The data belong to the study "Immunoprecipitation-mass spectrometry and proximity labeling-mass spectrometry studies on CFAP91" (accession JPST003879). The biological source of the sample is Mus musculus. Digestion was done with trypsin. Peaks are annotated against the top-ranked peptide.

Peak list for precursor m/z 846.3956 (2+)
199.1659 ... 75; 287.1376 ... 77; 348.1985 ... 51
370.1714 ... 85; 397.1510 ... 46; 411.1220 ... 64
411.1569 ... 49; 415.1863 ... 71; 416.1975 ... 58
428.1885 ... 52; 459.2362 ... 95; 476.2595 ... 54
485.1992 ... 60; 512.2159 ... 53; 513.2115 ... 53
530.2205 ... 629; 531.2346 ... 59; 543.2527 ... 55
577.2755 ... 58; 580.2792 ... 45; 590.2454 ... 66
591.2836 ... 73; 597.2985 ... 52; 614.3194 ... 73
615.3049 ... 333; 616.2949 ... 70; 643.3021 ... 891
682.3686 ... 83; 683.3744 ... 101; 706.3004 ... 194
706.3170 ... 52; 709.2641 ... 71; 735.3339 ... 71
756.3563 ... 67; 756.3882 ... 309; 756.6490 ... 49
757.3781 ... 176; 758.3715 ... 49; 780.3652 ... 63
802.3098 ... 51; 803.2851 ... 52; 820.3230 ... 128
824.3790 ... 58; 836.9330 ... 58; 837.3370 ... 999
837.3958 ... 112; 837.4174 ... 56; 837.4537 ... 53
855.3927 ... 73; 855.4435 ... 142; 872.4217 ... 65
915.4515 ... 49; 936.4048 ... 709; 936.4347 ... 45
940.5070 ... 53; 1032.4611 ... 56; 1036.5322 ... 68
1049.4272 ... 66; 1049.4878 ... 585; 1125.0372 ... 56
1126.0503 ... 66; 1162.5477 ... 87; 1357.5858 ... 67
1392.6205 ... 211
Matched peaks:
y7 837.34
b5 643.30
y8 936.40
y9 1049.49
b6 756.39
y12 1392.62
y6 706.30
b7 855.44
y7-NH3 820.32
precursor-H2O^2 837.40
y5 591.28
b3 415.19
y9-NH3 1032.46
Match: [Carbamidomethyl]-LEDDILVMDDQNSK (favoured)
Neutral mass: 1690.777 Da